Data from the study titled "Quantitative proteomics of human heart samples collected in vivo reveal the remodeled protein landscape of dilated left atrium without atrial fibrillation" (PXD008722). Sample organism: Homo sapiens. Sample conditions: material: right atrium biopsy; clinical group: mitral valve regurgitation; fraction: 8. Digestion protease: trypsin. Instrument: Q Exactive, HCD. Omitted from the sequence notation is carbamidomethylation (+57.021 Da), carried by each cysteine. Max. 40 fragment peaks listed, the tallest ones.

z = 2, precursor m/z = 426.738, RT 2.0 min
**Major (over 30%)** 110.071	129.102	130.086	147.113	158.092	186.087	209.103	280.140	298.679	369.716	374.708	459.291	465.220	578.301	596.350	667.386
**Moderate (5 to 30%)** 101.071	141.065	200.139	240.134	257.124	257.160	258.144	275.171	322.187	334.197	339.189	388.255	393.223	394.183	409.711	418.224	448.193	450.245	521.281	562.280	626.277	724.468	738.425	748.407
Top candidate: NAAHAIQK
Confidence: 0.99
Formula: C36H61N13O11
Backbone bonds with an ion: 7 of 7
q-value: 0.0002
From protein: AP-3 complex subunit beta-1 (AP3B1, O00203)
Residues: 169-176
Organism: Homo sapiens
Precursor neutral mass: 851.461 Da
Stretches of unproven order: none
Peak labels: y1-H2O = 129.102, a2 = 158.092, y6 = 667.386, b2 = 186.087, y1 = 147.113, y5 = 596.350, imm H = 110.071, b5 = 465.220, y4 = 459.291, y1-NH3 = 130.086, y5++ = 298.679, b6 = 578.301, int AAH = 280.140, y7++ = 369.716, int AH = 209.103, y2-NH3 = 258.144, y6++ = 334.197, y3 = 388.255, p-NH3++ = 418.224, int AHAI = 393.223, b4 = 394.183, int HAI = 322.187, y2 = 275.171, imm Q = 101.071, int HAIQ = 450.245, y2-H2O = 257.160, b3 = 257.124, b5-NH3 = 448.193, y7 = 738.425